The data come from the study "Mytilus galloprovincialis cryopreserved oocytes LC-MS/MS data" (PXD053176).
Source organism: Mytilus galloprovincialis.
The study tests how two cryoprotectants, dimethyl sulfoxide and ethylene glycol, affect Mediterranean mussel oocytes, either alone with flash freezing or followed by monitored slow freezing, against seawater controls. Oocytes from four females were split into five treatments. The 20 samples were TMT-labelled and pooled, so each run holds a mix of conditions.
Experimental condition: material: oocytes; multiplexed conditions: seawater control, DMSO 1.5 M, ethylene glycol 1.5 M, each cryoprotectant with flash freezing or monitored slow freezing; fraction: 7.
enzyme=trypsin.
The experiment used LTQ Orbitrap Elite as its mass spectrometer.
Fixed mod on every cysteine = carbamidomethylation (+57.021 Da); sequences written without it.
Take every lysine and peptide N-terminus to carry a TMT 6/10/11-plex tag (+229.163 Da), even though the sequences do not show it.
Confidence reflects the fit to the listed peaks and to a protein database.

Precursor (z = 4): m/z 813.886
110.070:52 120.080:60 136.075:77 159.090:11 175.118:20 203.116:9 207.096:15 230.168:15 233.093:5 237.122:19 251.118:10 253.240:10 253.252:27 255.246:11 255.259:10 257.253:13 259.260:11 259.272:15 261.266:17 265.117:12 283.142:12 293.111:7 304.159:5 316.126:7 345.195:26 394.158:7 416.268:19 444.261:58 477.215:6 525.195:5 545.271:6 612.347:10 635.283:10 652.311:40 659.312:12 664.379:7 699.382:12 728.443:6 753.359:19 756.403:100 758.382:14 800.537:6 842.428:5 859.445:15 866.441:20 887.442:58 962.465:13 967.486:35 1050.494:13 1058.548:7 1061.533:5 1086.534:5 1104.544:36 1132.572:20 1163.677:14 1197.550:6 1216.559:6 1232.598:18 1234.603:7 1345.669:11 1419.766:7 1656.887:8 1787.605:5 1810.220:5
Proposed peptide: DVPASGMYFMTYEWLQHTLTPAGHDR
Confidence: 0.99
Mods: only the fixed ones
Formula: C144[13C]4H215N36[15N]O42S2
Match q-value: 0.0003
Species: Mytilus galloprovincialis
Order taken from the database: P3-A4, F9-L15, P21-D25
Peak annotations: 110.070 -> H immonium; 120.080 -> F immonium; 136.075 -> Y immonium; 159.090 -> W immonium; 175.118 -> y1; 230.168 -> whole tag; 233.093 -> internal MT; 237.122 -> internal TY-CO; 265.117 -> internal TY; 293.111 -> internal YE; 316.126 -> internal EW; 345.195 -> b1; 394.158 -> internal TYE; 416.268 -> a2; 444.261 -> b2; 525.195 -> internal MTYE; 612.347 -> b4; 635.283 -> y6-NH3; 652.311 -> y6; 699.382 -> b5; 753.359 -> y7; 756.403 -> b6; 859.445 -> a7; 866.441 -> y8; 887.442 -> b7; 967.486 -> y9; 1050.494 -> b8; 1086.534 -> y10-H2O; 1104.544 -> y10; 1232.598 -> y11